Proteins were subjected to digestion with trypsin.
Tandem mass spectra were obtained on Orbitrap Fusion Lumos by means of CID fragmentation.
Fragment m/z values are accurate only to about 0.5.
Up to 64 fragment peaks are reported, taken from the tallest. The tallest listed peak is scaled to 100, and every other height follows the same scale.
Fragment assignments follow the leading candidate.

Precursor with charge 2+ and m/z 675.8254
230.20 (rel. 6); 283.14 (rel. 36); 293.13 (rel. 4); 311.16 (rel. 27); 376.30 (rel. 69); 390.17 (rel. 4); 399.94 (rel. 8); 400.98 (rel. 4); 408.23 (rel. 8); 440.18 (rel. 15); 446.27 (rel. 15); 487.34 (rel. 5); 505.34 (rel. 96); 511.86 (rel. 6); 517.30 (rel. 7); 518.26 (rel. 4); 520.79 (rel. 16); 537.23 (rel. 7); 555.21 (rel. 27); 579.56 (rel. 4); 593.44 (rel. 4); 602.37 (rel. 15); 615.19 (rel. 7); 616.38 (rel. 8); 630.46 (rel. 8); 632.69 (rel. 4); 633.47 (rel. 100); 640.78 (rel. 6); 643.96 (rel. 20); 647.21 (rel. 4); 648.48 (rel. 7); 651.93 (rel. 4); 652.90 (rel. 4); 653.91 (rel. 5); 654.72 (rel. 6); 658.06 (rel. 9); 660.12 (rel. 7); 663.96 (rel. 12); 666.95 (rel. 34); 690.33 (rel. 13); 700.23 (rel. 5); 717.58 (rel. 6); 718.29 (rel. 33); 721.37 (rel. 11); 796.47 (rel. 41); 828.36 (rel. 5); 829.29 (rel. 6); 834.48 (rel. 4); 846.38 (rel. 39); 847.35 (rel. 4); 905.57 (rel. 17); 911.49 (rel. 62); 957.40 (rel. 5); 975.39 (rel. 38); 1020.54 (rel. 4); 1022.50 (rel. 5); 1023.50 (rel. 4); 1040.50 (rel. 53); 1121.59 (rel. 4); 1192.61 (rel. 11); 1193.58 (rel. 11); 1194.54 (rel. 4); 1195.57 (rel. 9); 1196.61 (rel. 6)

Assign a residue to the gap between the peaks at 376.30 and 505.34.
It works out to 129.04, which fits glutamate (E) (residue mass 129.04).

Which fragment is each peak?
283.14 a2
293.13 b2-H2O
311.16 b2
376.30 y1
440.18 b3
487.34 y2-H2O
505.34 y2
520.79 y6++
537.23 b4-H2O
555.21 b4
602.37 y7++
616.38 y3-NH3
633.47 y3
666.95 prec-H2O++
690.33 a5
700.23 b5-H2O
718.29 b5
796.47 y4
828.36 b6-H2O
829.29 b6-NH3
846.38 b6
847.35 b6 M+1
911.49 y5
957.40 b7-H2O
975.39 b7
1022.50 y6-H2O
1040.50 y6

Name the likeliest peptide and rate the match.
FYEDYQEK[TMT6plex], 99%